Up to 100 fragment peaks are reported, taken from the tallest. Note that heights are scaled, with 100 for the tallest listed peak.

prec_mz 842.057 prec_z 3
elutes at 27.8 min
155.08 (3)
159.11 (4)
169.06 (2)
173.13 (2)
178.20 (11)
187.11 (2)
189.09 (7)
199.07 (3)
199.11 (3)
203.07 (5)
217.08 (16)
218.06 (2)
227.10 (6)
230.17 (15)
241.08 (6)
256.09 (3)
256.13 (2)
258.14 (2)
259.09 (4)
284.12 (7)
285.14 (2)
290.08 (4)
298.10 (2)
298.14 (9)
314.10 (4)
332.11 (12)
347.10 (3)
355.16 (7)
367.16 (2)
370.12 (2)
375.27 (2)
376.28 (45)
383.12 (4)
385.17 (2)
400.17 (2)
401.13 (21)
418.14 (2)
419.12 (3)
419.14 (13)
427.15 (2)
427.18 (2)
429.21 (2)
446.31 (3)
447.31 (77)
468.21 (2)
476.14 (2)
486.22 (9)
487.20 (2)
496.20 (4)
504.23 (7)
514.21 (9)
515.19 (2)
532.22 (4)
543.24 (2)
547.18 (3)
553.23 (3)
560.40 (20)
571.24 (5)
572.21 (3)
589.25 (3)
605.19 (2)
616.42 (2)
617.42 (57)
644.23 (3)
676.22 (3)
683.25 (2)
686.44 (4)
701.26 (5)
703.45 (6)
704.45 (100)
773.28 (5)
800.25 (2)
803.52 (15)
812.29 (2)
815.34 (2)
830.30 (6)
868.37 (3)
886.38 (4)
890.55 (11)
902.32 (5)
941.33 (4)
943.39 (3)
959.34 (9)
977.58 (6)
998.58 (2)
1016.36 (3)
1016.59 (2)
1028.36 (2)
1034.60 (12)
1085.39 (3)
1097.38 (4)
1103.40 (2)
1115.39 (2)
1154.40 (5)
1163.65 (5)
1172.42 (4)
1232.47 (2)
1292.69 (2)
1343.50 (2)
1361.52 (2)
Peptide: SEDSIGPEAGC[Carbamidomethyl]EEEGSSVSGLAK[TMT6plex] (prob. 0.99)
Mods: carbamidomethylation on C11 and a TMT 6/10/11-plex tag on K23
Calculated monoisotopic mass: 2523.1485 Da
Bonds covered: 19 of 22
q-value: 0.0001
Protein: Clustered mitochondria protein homolog (Cluh, Q5SW19)
Location: 655-677
Protein's organism: Mus musculus
Assigned peaks: 376.28 y1, 447.31 y2, 560.40 y3, 617.42 y4, 704.45 y5, 803.52 y6, 890.55 y7, 977.58 y8, 1034.60 y9, 1163.65 y10, 1292.69 y11, 217.08 b2, 332.11 b3, 419.14 b4, 532.22 b5, 589.25 b6, 815.34 b8, 886.38 b9, 943.39 b10, 1232.47 b12, 1361.52 b13, 686.44 y5-18, 1016.59 y9-18, 199.07 b2-18, 314.10 b3-18, 401.13 b4-18, 514.21 b5-18, 571.24 b6-18, 868.37 b9-18, 1343.50 b13-18, 189.09 a2, 504.23 a5, 155.08 int(GP), 159.11 int(SV-28), 187.11 int(SV), 199.11 int(PE-28), 203.07 int(DS), 218.06 int(GC[Carbamidomethyl]), 227.10 int(PE), 241.08 int(EE-18), 258.14 int(SIG), 259.09 int(EE), 284.12 int(GPE), 290.08 int(C[Carbamidomethyl]E), 298.14 int(PEA), 347.10 int(GC[Carbamidomethyl]E), 355.16 int(GPEA), 418.14 int(EAGC[Carbamidomethyl]), 419.12 int(C[Carbamidomethyl]EE), 476.14 int(GC[Carbamidomethyl]EE), 515.19 int(PEAGC[Carbamidomethyl]), 644.23 int(PEAGC[Carbamidomethyl]E), 230.17 intact tag

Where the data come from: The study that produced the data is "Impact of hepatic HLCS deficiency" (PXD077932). organism=Mus musculus. Liver lysed in 8 M urea/TEAB, digested with LysC and trypsin, TMT 10-plex labelled, basic pH reverse-phase fractionation into 24 fractions, each run 2 h on Easy nLC 1200 with Orbitrap Fusion Lumos, HCD MS2. Sample details: run type: fraction series; material: liver; genotype: Hlcs floxed; time: 24 h fasted; tmt mix: eGFP-injected control and iCre-injected Hlcs liver knockout; fraction: 1. Protease for the digest: trypsin. How were the spectra acquired? On Orbitrap Fusion Lumos, using HCD.